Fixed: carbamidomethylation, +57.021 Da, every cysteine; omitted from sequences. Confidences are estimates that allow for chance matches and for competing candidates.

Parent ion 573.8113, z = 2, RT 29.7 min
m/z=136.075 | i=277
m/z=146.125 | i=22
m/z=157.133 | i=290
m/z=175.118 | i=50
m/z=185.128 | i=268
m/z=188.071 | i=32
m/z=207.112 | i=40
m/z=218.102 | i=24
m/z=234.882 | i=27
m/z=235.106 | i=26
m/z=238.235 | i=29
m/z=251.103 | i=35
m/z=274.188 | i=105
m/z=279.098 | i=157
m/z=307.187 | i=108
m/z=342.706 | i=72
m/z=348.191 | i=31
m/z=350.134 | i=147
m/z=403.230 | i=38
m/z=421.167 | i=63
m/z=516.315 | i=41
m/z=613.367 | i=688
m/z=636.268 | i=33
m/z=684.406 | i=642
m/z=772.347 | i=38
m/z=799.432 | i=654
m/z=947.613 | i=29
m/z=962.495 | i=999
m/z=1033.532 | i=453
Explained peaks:
175.118,y1
274.188,y2
403.230,y3
516.315,y4
613.367,y5
307.187,y5^2
684.406,y6
342.706,y6^2
799.432,y7
962.495,y8
1033.532,y9
185.128,b2
348.191,b3
157.133,a2
207.112,internal AY-CO
235.106,internal AY
251.103,internal YD-CO
279.098,internal YD
350.134,internal AYD
136.075,imm. Y
Interpretation: IAYDAPLEVR
Posterior probability: 99%
Other possibilities: none in contention
Modifications: none
Molecular formula: C52H83N13O16
Mass error: -0.0 ppm
Backbone bonds with an ion: 9 of 9
Source protein: DNA ligase (ligA, A0A0D8FYL9)
Location: 154-163
Order not shown by the fragments: none

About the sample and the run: Species: Ferrimicrobium acidiphilum DSM 19497. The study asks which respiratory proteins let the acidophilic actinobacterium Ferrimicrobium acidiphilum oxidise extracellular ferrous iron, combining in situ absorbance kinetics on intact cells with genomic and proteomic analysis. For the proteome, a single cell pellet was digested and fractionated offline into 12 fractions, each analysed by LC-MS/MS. Experimental condition: strain: DSM 19497; material: cells. The digestion used trypsin. Setup: Orbitrap Fusion, HCD.